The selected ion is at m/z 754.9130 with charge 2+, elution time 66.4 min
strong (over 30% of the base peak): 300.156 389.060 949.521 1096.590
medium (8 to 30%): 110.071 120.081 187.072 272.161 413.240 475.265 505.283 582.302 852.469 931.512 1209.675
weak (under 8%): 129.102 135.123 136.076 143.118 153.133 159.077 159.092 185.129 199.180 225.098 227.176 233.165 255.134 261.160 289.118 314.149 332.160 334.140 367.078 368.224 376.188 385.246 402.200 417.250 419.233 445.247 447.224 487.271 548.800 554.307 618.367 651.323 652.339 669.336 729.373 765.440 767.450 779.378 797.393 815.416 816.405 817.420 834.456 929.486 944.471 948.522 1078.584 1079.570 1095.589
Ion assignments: y1 +K[Label:13C(6)] 153.133 | y3 +SQ 368.224 | y4 +H 505.283 | y5 +I 618.367 | y6 +F 765.440 | y7 +S 852.469 | y8 +P 949.521 | y8++ 475.265 | y9 +F 1096.590 | y9++ 548.800 | y10 +L 1209.675 | b2 +DA 187.072 | b3 +I 300.156 | b4 +L 413.240 | y1-H2O 135.123 | y4-H2O 487.271 | y7-H2O 834.456 | y8-H2O 931.512 | y9-H2O 1078.584 | y9-NH3 1079.570 | a2 159.077 | a3 272.161 | a4 385.246 | int. AI 185.129 | int. IL-CO 199.180 | int. HS 225.098 | int. IL 227.176 | int. LF-CO 233.165 | int. LF 261.160 | int. FPS-H2O 314.149 | int. FPS 332.160 | int. LFPS 445.247 | int. PSFIH 582.302 | int. PSFIHS 669.336 | imm. H 110.071 | imm. F 120.081
What it could be:
1. DAILFPSFIHSQK[Label:13C(6)] (confidence 65%)
2. DALLFPSFIHSQK[Label:13C(6)] (confidence 35%)
Leucine and isoleucine cannot be told apart here.

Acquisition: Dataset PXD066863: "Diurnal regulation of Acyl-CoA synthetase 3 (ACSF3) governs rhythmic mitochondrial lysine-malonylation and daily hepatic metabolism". Species of origin: Mus musculus. The digesting enzyme was trypsin. Mass spectrometer Orbitrap Exploris 480, fragmentation HCD.